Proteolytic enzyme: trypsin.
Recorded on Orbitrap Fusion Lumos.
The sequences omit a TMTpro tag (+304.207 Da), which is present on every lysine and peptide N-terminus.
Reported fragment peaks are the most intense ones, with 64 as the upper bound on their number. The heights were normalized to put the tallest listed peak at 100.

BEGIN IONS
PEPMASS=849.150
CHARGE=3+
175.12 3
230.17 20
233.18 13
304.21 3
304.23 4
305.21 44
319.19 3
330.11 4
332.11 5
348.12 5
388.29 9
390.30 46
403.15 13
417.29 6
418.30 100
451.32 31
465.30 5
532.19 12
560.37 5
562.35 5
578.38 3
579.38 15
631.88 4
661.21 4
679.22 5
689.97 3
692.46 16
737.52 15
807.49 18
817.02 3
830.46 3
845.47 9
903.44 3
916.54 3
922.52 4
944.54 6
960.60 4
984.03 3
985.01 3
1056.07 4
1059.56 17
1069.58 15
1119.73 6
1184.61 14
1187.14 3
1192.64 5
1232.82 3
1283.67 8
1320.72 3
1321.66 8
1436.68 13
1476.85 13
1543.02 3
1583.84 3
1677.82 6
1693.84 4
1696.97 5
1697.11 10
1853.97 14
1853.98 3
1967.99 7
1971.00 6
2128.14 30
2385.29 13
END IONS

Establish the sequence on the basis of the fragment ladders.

The precursor's neutral mass is 2544.428 Da, given m/z 849.150 and charge 3+.

The y ions, taken from the C-terminus, build up from water plus a proton (19.018):
y1 451.32: +432.30 = K(+304.21)
y2 579.38: +128.06 = Q
y3 692.46: +113.08 = L/I
y4 807.49: +115.03 = D
y5 922.52: +115.03 = D
y6 1069.58: +147.06 = F
y7 1184.61: +115.03 = D
y8 1283.67: +99.06 = V
y ion 2128.14: +844.47 = a gap, left open
What remains between the final y ion and the whole peptide (MH+)? 417.30 = L/I with the terminal +304.21

Reading from the N-terminal end, the b series starts at a proton (1.007):
b1 418.30: +417.29 = L/I with the terminal +304.21
b ion 830.46: +412.16 = a gap, left open
b ion 1476.85: +646.39 = a gap, left open
b ion 1853.98: +377.13 = a gap, left open
What remains between the final b ion and the whole peptide (MH+, less water)? 673.44 = a gap, left open

Joining the ladders at b 830.46 and y 1283.67: 432.31 = K(+304.21)

That gives L<412.16>KVDFDDLQK; these steps do not settle the rest. L is written for L/I.

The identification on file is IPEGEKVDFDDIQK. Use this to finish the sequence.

Gap 412.16 -> PEGE (412.159)
Peptide mass: 2544.426 Da (calculated).

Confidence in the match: 0.99
Interpreted peaks:
451.32 → y1
579.38 → y2
692.46 → y3
807.49 → y4
922.52 → y5
1069.58 → y6
1184.61 → y7
1283.67 → y8
2128.14 → y13
418.30 → b1
830.46 → b5
631.88 → b6^2
1476.85 → b8
1853.98 → b11
984.03 → b12^2
562.35 → y2-17
1056.07 → y13-17^2
390.30 → a1
845.47 → PEGEK internal
944.54 → PEGEKV internal
305.21 → whole tag